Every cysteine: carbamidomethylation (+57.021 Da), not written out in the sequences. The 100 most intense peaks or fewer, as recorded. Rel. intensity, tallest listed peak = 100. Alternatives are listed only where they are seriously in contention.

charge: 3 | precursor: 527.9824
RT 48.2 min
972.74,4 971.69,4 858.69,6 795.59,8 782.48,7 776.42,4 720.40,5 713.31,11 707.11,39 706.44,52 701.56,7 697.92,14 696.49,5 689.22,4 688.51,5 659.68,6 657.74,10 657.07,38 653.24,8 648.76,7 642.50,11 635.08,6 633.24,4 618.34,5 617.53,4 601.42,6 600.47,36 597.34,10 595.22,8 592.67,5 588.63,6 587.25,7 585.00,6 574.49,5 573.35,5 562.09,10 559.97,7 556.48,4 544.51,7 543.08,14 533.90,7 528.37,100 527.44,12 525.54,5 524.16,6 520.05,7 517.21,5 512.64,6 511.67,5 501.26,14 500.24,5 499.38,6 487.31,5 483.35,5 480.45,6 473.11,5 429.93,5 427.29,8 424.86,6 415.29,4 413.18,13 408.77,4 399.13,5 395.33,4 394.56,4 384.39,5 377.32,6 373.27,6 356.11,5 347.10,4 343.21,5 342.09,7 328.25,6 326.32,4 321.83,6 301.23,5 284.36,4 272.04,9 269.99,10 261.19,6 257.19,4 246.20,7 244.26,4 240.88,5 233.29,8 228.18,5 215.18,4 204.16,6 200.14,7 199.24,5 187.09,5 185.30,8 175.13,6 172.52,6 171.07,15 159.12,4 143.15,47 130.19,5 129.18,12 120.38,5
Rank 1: AVVLDLLNKDTRPK
Confidence in the match: 99%
Mods: none; Elemental formula: C70H124N20O21; Monoisotopic mass: 1580.9250 Da; Error: +0.2 ppm; Cleavages seen: 7 of 13; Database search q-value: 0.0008; From protein: Lipoyl synthase (lipA, A9W6I4); Position in protein: 2-15; Species: Methylorubrum extorquens; Precursor neutral mass: 1580.925 Da
Assigned peaks: 143.15 (a2), 171.07 (b2), 244.26 (y2), 429.93 (y7 2+), 501.26 (y4), 543.08 (y9 2+), 600.47 (y10 2+), 657.07 (y11 2+), 706.44 (y12 2+)

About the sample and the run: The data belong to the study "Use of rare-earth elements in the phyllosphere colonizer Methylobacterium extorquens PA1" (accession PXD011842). The analysed material came from Methylorubrum extorquens PA1. Sample details: strain: PA1; material: bacterial cells. The protease used was trypsin. The peptide ions were fragmented by HCD; the mass spectrometer was Orbitrap Fusion. Fragments were measured at unit resolution, so match them within 0.5 m/z.